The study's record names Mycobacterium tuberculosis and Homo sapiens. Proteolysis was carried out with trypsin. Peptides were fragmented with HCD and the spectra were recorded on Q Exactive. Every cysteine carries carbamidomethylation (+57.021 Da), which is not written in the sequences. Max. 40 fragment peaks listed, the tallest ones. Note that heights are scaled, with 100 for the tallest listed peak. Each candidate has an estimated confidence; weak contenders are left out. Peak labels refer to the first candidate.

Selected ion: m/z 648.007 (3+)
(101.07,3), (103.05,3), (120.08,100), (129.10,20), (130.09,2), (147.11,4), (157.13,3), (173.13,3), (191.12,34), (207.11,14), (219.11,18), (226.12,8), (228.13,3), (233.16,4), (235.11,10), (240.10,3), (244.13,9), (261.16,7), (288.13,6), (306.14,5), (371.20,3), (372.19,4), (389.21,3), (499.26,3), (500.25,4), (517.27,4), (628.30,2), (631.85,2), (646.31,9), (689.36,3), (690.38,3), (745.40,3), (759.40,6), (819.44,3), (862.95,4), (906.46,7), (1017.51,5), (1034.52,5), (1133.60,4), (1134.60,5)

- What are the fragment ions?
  {"147.11": "y1", "261.16": "y2", "389.21": "y3", "517.27": "y4", "646.31": "y5", "759.40": "y6", "906.46": "y7", "1034.52": "y8", "1133.60": "y9", "745.40": "y12++", "219.11": "b2", "306.14": "b3", "129.10": "y1-H2O", "130.09": "y1-NH3", "244.13": "y2-NH3", "372.19": "y3-NH3", "499.26": "y4-H2O", "500.25": "y4-NH3", "628.30": "y5-H2O", "371.20": "y6-H2O++", "1017.51": "y8-NH3", "288.13": "b3-H2O", "191.12": "a2", "207.11": "internal SF-CO", "228.13": "internal VQ", "235.11": "internal SF", "101.07": "immonium Q", "120.08": "immonium F", "1134.60": "y9 iso1"}

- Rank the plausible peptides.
    FASFIDKVQFLEQQNK, 99%

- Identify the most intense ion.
  Identity of m/z 120.08: immonium F - the immonium ion of phenylalanine.

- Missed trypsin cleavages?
  The missed-cleavage count is 1, with no cut after K7.

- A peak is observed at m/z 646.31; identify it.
  At m/z 646.31 the ion is y5, which denotes the last 5 residues (EQQNK), charge 1+.

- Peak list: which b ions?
  b2 and b3.